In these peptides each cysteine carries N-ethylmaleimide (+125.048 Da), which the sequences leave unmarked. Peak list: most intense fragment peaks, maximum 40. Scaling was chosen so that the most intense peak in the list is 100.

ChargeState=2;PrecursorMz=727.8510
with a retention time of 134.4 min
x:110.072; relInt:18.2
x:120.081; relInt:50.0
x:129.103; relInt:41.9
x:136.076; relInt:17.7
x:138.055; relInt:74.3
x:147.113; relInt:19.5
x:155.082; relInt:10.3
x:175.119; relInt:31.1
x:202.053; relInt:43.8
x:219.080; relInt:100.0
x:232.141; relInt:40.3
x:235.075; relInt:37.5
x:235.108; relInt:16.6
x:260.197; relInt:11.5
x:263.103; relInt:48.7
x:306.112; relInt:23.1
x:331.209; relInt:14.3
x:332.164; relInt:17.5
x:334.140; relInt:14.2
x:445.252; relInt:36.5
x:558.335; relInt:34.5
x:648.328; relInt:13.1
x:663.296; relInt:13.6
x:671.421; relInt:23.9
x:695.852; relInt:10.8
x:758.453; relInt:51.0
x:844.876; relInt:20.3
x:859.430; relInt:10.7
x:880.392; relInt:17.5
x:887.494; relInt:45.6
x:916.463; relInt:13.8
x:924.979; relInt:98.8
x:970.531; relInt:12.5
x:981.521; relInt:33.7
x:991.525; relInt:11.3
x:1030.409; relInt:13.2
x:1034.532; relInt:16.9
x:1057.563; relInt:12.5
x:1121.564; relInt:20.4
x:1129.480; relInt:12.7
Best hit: FDASM(ox)ESLLNVGR
How sure: high
Other contenders: none found
PTMs: oxidation on M5
Elemental formula: C61H99N17O22S
Share of listed intensity explained: 44%
Cleavages seen: 11 of 12
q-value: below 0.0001
Protein's organism: Drosophila melanogaster
Observed mass: 1453.687 Da
Residues whose order the peaks leave open: F1-D2
Peak labels:
imm. F: 120.081
y1: 175.119
y2: 232.141
a2: 235.108
b2: 263.103
internal-ASM(ox): 306.112
y3: 331.209
b3: 334.140
y4: 445.252
y5: 558.335
y6: 671.421
precursor-CH4SO^2: 695.852
y7: 758.453
y8: 887.494
y9-CH4SO: 970.531
y9: 1034.532
y10-CH4SO: 1057.563
y10: 1121.564

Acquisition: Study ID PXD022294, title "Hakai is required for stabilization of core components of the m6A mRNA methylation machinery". Origin (species): Drosophila melanogaster. Recorded for this sample: strain: S2R+; material: cells; genotype: control knockdown (lacZ dsRNA). Peptides were generated by digestion with trypsin. For these measurements the instrument was Q Exactive Plus and fragmentation was done by HCD.